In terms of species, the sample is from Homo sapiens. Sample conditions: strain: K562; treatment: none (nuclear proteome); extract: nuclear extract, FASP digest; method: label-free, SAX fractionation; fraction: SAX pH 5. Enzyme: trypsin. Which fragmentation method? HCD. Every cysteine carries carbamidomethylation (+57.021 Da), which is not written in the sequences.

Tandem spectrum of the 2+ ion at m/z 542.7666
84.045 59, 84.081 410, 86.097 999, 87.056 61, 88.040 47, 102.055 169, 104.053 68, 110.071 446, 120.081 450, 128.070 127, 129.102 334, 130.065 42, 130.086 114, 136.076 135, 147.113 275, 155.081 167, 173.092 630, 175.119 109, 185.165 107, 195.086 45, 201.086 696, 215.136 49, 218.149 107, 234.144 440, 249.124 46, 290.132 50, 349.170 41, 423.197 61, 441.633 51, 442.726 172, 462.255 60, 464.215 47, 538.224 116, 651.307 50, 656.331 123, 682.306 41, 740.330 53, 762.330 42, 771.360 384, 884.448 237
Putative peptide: AEIN[Deamidated]GHIDSK - 99%
PTMs: deamidation on N4
Elemental formula: C45H73N13O18
Calculated mass: 1083.5197 Da
Precursor error: -0.9 ppm
Bonds covered: 7 of 9
Protein: Histone-lysine N-methyltransferase 2D (KMT2D, O14686)
Residues the ladder does not order: A1-E2, G5-H6
Matched peaks:
- 86.097: immonium L/I
- 201.086: b2
- 173.092: a2
- 110.071: immonium H
- 234.144: y2
- 84.081: immonium K-NH3
- 771.360: y7
- 129.102: y1-H2O
- 147.113: y1
- 884.448: y8
- 442.726: y8 2+
- 102.055: immonium E
- 656.331: y6
- 130.086: y1-NH3
- 423.197: int(IN[Deamidated]GH)
- 462.255: y4
- 84.045: immonium E-H2O
- 88.040: immonium D
- 195.086: int(GH)
- 349.170: y3